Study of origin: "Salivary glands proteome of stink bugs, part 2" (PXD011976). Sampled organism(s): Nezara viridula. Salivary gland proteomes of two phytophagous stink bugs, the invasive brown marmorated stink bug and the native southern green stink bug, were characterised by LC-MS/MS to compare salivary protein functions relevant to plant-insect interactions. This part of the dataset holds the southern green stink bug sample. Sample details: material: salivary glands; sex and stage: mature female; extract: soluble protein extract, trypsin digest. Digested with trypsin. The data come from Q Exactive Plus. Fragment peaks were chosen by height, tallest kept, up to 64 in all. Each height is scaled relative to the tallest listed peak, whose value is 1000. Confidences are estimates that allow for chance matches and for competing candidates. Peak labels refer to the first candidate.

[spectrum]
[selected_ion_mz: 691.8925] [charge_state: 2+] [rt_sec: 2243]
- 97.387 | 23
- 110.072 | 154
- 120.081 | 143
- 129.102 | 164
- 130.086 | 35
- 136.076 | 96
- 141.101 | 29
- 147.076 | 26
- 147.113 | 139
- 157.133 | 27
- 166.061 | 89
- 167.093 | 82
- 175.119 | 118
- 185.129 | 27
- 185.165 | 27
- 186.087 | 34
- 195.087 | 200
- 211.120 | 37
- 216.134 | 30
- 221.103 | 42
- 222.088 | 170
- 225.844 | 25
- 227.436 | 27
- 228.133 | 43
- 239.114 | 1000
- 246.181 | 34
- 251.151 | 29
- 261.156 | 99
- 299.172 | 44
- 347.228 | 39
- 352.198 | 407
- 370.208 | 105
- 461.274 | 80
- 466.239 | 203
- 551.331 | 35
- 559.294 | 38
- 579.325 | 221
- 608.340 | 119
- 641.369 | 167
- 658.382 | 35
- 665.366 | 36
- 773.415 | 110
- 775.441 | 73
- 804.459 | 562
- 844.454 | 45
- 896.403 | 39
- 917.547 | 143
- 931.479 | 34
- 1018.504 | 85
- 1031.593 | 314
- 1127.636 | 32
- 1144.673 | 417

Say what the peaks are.
147.113 is y1 +K, 246.181 is y2 +V, 347.228 is y3 +T, 461.274 is y4 +N, 608.340 is y5 +F, 804.459 is y7 +PV, 917.547 is y8 +L, 1031.593 is y9 +N, 1144.673 is y10 +L, 641.369 is y11++ +H, 239.114 is b2 +TH, 352.198 is b3 +L, 466.239 is b4 +N, 579.325 is b5 +L, 775.441 is b7 +PV, 129.102 is y1-H2O, 130.086 is y1-NH3, 1127.636 is y10-NH3, 221.103 is b2-H2O, 211.120 is a2, 551.331 is a5, 228.133 is int LN, 251.151 is int HL, 110.072 is immonium H, 120.081 is immonium F

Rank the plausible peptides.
{"THLNLPVFNTVK": "firm, 99%"}

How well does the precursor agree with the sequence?
A theoretical m/z of 691.8932 puts the error at -1.0 ppm.